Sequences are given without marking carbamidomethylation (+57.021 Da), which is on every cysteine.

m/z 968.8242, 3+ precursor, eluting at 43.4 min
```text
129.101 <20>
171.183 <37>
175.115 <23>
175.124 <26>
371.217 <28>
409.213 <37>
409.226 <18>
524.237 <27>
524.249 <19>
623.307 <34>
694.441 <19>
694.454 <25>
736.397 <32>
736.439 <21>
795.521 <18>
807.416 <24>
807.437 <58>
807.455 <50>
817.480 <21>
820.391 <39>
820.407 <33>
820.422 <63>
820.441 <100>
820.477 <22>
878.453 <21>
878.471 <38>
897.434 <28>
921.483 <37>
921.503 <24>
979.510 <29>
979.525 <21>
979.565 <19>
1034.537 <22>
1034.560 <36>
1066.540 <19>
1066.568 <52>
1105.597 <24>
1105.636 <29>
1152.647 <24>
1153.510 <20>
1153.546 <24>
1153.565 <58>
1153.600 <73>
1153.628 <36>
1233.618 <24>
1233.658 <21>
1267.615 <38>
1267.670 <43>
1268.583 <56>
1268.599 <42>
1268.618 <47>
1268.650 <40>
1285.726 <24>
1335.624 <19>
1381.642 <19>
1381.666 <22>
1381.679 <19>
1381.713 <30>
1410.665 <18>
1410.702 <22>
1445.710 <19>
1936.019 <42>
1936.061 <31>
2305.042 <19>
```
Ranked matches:
  KIEPLLTGDGGADAGQLDSSTAALVDAYR - secure
Modifications: none
Molecular formula: C124H202N34O46
Calculated mass: 2903.4512 Da
Share of listed intensity explained: 27%
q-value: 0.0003
Protein match: Glucose-6-phosphate isomerase (pgi, A0ABM9H2C3)
Location: 519-547
Species: Streptomyces globisporus
Stretches of unproven order: K1-E3, P4-L6, T7-A12, A14-Q16, A27-R29
Assignments:
```text
129.101 <20> = ?
171.183 <37> = ?
175.115 <23> = ?
175.124 <26> = ?
371.217 <28> = ?
409.213 <37> = y3
409.226 <18> = ?
524.237 <27> = ?
524.249 <19> = y4
623.307 <34> = y5
694.441 <19> = ?
694.454 <25> = b6
736.397 <32> = y6
736.439 <21> = ?
795.521 <18> = ?
807.416 <24> = ?
807.437 <58> = y7
807.455 <50> = ?
817.480 <21> = ?
820.391 <39> = ?
820.407 <33> = ?
820.422 <63> = ?
820.441 <100> = ?
820.477 <22> = ?
878.453 <21> = ?
878.471 <38> = y8
897.434 <28> = ?
921.483 <37> = ?
921.503 <24> = ?
979.510 <29> = ?
979.525 <21> = y9
979.565 <19> = ?
1034.537 <22> = ?
1034.560 <36> = ?
1066.540 <19> = y10
1066.568 <52> = ?
1105.597 <24> = ?
1105.636 <29> = ?
1152.647 <24> = b12
1153.510 <20> = ?
1153.546 <24> = y24-H2O++
1153.565 <58> = ?
1153.600 <73> = y11
1153.628 <36> = ?
1233.618 <24> = ?
1233.658 <21> = ?
1267.615 <38> = y26++
1267.670 <43> = b13
1268.583 <56> = ?
1268.599 <42> = ?
1268.618 <47> = y12
1268.650 <40> = ?
1285.726 <24> = ?
1335.624 <19> = ?
1381.642 <19> = ?
1381.666 <22> = ?
1381.679 <19> = y13
1381.713 <30> = ?
1410.665 <18> = ?
1410.702 <22> = ?
1445.710 <19> = ?
1936.019 <42> = ?
1936.061 <31> = ?
2305.042 <19> = ?
```

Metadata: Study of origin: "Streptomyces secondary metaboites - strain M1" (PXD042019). Organism: Streptomyces globisporus. Conditions of this sample: strain: M1 (rhizosphere isolate); material: mycelium (intracellular proteins); time: 3 days; extract: tryptic/Lys-C peptides of TCA-precipitated protein. The proteins had been digested by trypsin. Instrument: TripleTOF 5600.